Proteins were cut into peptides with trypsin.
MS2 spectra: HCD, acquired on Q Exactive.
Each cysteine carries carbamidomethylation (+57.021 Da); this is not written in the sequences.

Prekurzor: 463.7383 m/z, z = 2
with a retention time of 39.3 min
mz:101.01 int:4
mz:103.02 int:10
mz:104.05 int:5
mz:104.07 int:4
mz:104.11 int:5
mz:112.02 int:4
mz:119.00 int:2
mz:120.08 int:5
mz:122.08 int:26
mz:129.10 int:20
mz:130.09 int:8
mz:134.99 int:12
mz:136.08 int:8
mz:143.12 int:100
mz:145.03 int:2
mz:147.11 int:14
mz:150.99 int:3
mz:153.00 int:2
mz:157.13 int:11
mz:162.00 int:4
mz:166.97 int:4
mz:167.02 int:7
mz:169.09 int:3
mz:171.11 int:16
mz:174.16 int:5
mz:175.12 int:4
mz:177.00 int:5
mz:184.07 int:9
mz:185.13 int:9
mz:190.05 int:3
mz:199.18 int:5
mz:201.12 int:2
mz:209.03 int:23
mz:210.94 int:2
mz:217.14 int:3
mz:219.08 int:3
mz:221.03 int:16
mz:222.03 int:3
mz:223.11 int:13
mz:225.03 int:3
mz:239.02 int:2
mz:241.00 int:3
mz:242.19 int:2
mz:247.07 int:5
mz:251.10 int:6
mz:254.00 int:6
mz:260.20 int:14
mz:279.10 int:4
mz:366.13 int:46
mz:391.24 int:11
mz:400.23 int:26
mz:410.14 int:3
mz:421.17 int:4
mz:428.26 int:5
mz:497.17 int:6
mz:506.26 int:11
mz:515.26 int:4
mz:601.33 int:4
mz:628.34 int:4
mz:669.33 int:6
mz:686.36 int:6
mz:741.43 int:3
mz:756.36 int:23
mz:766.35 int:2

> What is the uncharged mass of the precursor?
The neutral mass is 925.462 Da, from (m/z − 1.00728) × 2.

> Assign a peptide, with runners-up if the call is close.
GLSYDMLK
Conf.: 0.99

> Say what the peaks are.
ion	m/z
imm. M	104.05
y1-H2O	129.10
y1-NH3	130.09
imm. Y	136.08
a2	143.12
y1	147.11
b2	171.11
y2-H2O	242.19
y2	260.20
int(SYD)	366.13
y3	391.24
int(YDM)	410.14
int(SYDM)	497.17
y4	506.26
y5	669.33
y6	756.36

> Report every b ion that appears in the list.
b2.

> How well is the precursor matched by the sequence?
m/z (calc) = 463.7362; error = +4.5 ppm.

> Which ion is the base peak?
At m/z 143.12 the ion is a2, which denotes the first 2 residues (GL), charge 1+, minus CO.